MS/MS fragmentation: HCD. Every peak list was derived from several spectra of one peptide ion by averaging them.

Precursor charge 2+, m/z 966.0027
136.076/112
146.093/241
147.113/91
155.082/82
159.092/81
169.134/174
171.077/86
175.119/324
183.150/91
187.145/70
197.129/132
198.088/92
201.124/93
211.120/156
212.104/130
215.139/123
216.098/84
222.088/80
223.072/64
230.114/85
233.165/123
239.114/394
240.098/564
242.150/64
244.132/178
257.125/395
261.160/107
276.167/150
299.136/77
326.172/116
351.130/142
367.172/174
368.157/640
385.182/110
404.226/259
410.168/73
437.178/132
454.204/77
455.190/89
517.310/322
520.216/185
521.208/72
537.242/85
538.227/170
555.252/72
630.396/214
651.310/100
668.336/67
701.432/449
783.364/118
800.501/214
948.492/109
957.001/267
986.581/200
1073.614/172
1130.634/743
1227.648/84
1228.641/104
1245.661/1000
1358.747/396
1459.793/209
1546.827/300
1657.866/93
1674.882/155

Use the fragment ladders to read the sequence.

With m/z 966.0027 and charge 2+, the precursor has a neutral mass of 1929.991 Da.

Here is the y series, read from the C-terminus and starting from water plus a proton (19.018):
y1 175.119: +156.101 = R
y2 276.167: +101.048 = T
y3 404.226: +128.059 = Q
y4 517.310: +113.084 = L/I
y5 630.396: +113.086 = L/I
y6 701.432: +71.036 = A
y7 800.501: +99.069 = V
y8 986.581: +186.080 = W
y9 1073.614: +87.033 = S
y10 1130.634: +57.020 = G
y11 1245.661: +115.027 = possibly D
y12 1358.747: +113.086 = L/I
y13 1459.793: +101.046 = T
y14 1546.827: +87.034 = S
y15 1674.882: +128.055 = Q
Delta mass, final y ion to intact peptide (MH+): 256.12 = possibly Q + Q

b series (read from the N-terminus; start 1.007, a proton):
b2 257.125: +256.118 = possibly Q + Q
b3 385.182: +128.057 = Q

From these steps alone: (256.118 Da)QSTL(115.027 Da)GSWVALLQTR. Any L could be I.

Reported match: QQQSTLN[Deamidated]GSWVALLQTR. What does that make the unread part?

- QQ: calculated 256.117, observed 256.118
- N[Deamidated]: calculated 115.027, observed 115.027
Peptide mass: 1929.991 Da (calculated).

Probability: 99%
Peaks accounted for: 159.092 (W immonium); 175.119 (y1); 187.145 (internal TL-CO); 197.129 (internal TL-H2O); 198.088 (internal QS-H2O); 212.104 (internal QT-H2O); 215.139 (internal TL); 216.098 (internal QS); 230.114 (internal QT); 239.114 (b2-H2O); 240.098 (b2-NH3); 242.150 (internal LQ); 257.125 (b2); 276.167 (y2); 367.172 (b3-H2O); 368.157 (b3-NH3); 385.182 (b3); 404.226 (y3); 454.204 (b4-H2O); 455.190 (b4-NH3); 517.310 (y4); 555.252 (b5-H2O); 630.396 (y5); 668.336 (b6-H2O); 701.432 (y6); 783.364 (b7-H2O); 800.501 (y7); 957.001 (parent-H2O(2+)); 986.581 (y8); 1073.614 (y9); 1130.634 (y10); 1227.648 (y11-H2O); 1228.641 (y11-NH3); 1245.661 (y11); 1358.747 (y12); 1459.793 (y13); 1546.827 (y14); 1657.866 (y15-NH3); 1674.882 (y15)